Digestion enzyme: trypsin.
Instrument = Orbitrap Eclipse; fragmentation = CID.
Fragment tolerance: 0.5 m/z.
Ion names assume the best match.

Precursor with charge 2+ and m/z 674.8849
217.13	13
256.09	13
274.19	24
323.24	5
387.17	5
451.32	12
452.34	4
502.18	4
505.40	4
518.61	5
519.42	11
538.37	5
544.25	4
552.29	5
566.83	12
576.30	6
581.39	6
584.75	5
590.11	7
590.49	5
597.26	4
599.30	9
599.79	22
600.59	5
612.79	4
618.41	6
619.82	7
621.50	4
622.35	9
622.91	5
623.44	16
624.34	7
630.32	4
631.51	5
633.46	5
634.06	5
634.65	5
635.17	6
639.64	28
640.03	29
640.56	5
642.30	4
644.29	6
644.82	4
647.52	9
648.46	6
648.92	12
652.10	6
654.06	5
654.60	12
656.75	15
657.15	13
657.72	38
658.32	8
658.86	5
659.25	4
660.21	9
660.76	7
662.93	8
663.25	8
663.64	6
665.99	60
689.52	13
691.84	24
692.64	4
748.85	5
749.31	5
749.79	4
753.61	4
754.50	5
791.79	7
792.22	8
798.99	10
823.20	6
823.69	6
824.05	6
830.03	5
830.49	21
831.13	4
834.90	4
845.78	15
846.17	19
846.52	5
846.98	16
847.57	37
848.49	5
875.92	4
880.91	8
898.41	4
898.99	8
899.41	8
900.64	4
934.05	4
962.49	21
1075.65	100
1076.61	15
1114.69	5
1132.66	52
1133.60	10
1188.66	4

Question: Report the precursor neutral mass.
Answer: 1347.755 Da, the result of (m/z minus 1.00728) times 2.

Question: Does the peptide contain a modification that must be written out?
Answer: Yes, the peptide is modified: a TMTpro tag on the N-terminus.

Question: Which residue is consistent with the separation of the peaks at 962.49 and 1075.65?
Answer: The distance between the peaks is 113.16, which fits the residue mass of leucine or isoleucine (L/I), 113.08.

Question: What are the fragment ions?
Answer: y2 = 217.13, y3 = 274.19, y4 = 387.17, y7 = 660.21, y9 = 830.49, b2 = 519.42, b4 = 689.52, b6 = 847.57, b7 = 962.49, b8 = 1075.65, b9 = 1132.66, y3-H2O = 256.09, y7-H2O = 642.30, b9-H2O = 1114.69, precursor-H2O^2 = 665.99, b6 13C = 848.49, b8 13C = 1076.61, b9 13C = 1133.60

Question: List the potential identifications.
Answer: [+304.2071]-TIGLGTDIGPT (99%)

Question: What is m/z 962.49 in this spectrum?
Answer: m/z 962.49 is labelled b7, which refers to the first 7 residues (TIGLGTD), charge 1+.

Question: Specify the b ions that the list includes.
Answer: b2, b4, b6, b7, b8 and b9.